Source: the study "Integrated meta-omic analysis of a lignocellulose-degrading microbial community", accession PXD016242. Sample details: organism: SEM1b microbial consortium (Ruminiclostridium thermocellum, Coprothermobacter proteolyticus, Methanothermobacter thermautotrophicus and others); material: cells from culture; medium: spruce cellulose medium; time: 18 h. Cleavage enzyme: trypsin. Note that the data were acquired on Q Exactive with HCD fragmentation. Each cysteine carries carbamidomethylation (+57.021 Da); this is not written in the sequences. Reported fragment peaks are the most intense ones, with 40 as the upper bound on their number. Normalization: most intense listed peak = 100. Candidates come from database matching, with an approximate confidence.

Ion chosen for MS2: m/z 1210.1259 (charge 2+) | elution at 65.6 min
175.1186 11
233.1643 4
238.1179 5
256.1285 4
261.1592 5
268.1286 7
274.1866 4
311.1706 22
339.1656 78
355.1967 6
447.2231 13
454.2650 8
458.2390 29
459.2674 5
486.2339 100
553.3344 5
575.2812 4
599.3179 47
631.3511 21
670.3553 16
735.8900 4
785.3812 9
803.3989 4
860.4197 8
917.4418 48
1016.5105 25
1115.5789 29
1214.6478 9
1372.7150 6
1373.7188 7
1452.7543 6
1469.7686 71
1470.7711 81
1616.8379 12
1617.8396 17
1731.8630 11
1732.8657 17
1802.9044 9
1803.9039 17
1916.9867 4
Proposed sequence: QVGAFLADFPGTVVVGGGDTANAVR picked at isotope +1
Conf.: highly likely
Monoisotopic mass: 2417.2339 Da
Bond coverage: 15 of 24
Organism: Coprothermobacter proteolyticus
Neutral mass: 2418.237 Da (M+1 peak)
Peaks accounted for: 486.2339 -> b5-NH3; 1470.7711 -> y16 iso1; 339.1656 -> b4-NH3; 1469.7686 -> y16; 917.4418 -> y10; 599.3179 -> b6-NH3; 1115.5789 -> y12; 1016.5105 -> y11; 631.3511 -> y6; 1732.8657 -> y18 iso1; 1803.9039 -> y19 iso1; 1617.8396 -> y17 iso1; 670.3553 -> b7-NH3; 447.2231 -> internal FLAD; 1616.8379 -> y17; 1731.8630 -> y18; 175.1186 -> y1; 1214.6478 -> y13; 1802.9044 -> y19; 785.3812 -> b8-NH3; 860.4197 -> y9; 454.2650 -> internal PGTVV; 268.1286 -> b3-NH3; 1373.7188 -> y15 iso1; 1372.7150 -> y15; 1452.7543 -> y16-NH3; 355.1967 -> internal PGTV; 553.3344 -> internal PGTVVV; 238.1179 -> internal PGT-H2O; 459.2674 -> y4; 261.1592 -> internal FL; 233.1643 -> internal FL-CO; 256.1285 -> internal PGT; 274.1866 -> y2; 803.3989 -> y8